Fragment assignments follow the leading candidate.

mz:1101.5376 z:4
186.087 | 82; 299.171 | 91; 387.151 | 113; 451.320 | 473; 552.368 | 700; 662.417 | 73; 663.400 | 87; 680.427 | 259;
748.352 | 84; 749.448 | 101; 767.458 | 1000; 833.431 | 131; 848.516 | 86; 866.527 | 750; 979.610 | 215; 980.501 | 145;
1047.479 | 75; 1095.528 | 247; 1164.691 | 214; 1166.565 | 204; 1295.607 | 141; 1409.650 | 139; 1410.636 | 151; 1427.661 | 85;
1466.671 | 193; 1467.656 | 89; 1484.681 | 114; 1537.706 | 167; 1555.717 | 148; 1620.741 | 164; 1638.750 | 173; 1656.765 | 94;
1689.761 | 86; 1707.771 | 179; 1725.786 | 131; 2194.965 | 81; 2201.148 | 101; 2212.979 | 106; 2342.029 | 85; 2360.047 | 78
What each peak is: 767.458 = y4, 866.527 = y5, 552.368 = y2, 451.320 = y1, 680.427 = y3, 1095.528 = b9-NH3, 979.610 = y6, 1164.691 = y8, 1166.565 = b10-NH3, 1466.671 = b13-H2O, 1638.750 = b15-H2O, 1537.706 = b14-H2O, 1410.636 = b12-NH3, 1555.717 = b14, 980.501 = b8-NH3, 1295.607 = b11-NH3, 1409.650 = b12-H2O, 833.431 = b7-NH3, 1725.786 = b16-H2O, 1484.681 = b13, 387.151 = internal-PSSD, 2212.979 = b21-H2O, 749.448 = y4-H2O, 1656.765 = b15, 299.171 = internal-LGQ, 1467.656 = b13-NH3, 663.400 = y3-NH3, 848.516 = y5-H2O, 1427.661 = b12, 186.087 = internal-GQ, 2360.047 = b22-H2O, 662.417 = y3-H2O
Likeliest peptide: QPLQFHVFDAEDGATSPSSDTFLGSTEC(+57.02)TLGQIVSQTK(+304.21)
P(correct): 90%
Modifications: carbamidomethylation on C28 and a TMTpro tag on K38
Molecular formula: C185[13C]7H297N47[15N]2O67S
Calculated mass: 4402.1236 Da
Backbone bonds with an ion: 11 of 37
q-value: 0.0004
Protein match: Copine-6 (Cpne6, A6KH05)
Position in protein: 85-122
Organism: Rattus norvegicus
Precursor neutral mass: 4402.121 Da

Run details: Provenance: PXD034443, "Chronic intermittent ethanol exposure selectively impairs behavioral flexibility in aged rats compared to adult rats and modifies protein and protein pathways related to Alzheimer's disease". The sample was sourced from Rattus norvegicus. The sample: material: hippocampus; time: young adult (8 weeks old at start); tmt mix: ethanol gavage and water gavage rats; fraction: 22. Digest: trypsin. For these measurements the instrument was Q Exactive HF.